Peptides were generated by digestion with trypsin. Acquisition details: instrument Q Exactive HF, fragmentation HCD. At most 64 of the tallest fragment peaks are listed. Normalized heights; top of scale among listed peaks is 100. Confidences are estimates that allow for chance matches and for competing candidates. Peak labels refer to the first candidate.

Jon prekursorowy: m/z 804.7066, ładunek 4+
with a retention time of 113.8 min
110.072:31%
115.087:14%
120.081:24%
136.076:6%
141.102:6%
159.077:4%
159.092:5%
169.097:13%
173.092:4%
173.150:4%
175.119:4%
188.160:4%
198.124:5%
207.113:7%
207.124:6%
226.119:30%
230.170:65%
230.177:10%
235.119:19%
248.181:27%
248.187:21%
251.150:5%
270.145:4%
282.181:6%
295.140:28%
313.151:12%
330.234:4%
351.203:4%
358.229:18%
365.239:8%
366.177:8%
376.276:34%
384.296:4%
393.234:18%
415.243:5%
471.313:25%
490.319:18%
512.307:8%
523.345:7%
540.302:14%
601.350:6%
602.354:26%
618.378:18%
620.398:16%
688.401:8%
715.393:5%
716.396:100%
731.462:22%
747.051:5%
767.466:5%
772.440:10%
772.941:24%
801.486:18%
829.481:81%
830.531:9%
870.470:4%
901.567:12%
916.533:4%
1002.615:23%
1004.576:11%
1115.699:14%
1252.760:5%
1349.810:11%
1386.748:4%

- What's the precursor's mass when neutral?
  By the relation M = (m/z − 1.00728) × 4, M is 3214.797 Da.

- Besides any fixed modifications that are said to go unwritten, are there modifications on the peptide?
  Yes, the peptide is modified: a TMT 6/10/11-plex tag on the N-terminus and a TMT 6/10/11-plex tag on K26.

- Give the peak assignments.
  110.072 immonium H; 141.102 int(PA-CO); 159.077 int(SA); 169.097 int(PA); 173.092 int(AT); 198.124 int(PQ-CO); 207.124 int(PH-CO); 226.119 int(PQ); 230.170 tag ion; 235.119 int(PH); 251.150 int(HL); 270.145 int(ATP); 282.181 int(PAL); 295.140 int(PQS-H2O); 313.151 int(PQS); 330.234 a1; 358.229 b1; 376.276 y1; 471.313 b2; 490.319 y2; 601.350 y3-NH3; 602.354 b3; 618.378 y3; 688.401 a4; 716.396 b4; 731.462 y4; 801.486 a5; 829.481 b5; 830.531 y5; 901.567 y6; 916.533 y15++; 1002.615 y7; 1115.699 y8; 1252.760 y9; 1349.810 y10

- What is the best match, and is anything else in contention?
  [TMT6plex]-QLMNLPQSAATPALSNPHLTAVLQNK[TMT6plex] [99%]

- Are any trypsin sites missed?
  None were missed.

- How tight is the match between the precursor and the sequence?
  The theoretical value, m/z 804.7048, yields a relative error of +2.2 ppm.

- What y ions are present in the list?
  y1, y2, y3, y4, y5, y6, y7, y8, y9, y10 and y15.

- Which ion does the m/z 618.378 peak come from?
  m/z 618.378 = y3; the last 3 residues (QNK), charge 1+.